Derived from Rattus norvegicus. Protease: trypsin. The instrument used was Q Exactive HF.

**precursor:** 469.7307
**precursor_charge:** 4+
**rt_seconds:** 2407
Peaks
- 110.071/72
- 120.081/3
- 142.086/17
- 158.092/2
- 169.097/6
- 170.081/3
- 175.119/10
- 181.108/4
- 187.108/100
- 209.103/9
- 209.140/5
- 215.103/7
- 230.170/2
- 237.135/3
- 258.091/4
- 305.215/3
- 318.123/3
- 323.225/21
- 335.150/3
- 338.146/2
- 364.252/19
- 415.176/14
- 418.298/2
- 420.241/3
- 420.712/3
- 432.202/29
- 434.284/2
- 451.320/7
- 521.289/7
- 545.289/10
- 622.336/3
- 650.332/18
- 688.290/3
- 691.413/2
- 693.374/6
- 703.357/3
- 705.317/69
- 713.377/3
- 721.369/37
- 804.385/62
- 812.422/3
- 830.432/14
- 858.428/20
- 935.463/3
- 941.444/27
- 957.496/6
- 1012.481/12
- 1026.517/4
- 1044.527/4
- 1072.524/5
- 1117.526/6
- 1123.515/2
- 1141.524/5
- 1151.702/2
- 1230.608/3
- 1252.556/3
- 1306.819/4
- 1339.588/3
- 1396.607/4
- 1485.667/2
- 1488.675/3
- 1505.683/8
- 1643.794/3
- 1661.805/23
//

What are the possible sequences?
[+304.2071]-DVSEEAHVC[+57.0215]LPC[+57.0215]R
ID confidence: 99%
Could also be: none

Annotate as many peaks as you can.
187.108: VS internal | 110.071: immonium H | 705.317: y5 | 804.385: y6 | 432.202: y3 | 941.444: y7 | 415.176: y3-NH3 | 1012.481: y8 | 545.289: y4 | 175.119: y1 | 209.103: AH internal | 169.097: VS-H2O internal | 209.140: HV-CO internal | 1072.524: b7 | 1141.524: y9 | 181.108: AH-CO internal | 258.091: PC[+57.0215] internal | 1044.527: a7 | 305.215: whole tag | 237.135: HV internal | 1339.588: y11-H2O | 335.150: y2 | 935.463: b6 | 420.241: b1 | 318.123: y2-NH3 | 688.290: y5-NH3 | 1252.556: y10-H2O | 338.146: EAH internal | 158.092: y1-NH3 | 1123.515: y9-H2O

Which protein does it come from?
Metabotropic glycine receptor (Gpr158, D4A6L0), residues 384 to 396.

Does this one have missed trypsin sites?
None present.

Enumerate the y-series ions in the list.
y1, y2, y3, y4, y5, y6, y7, y8 and y9.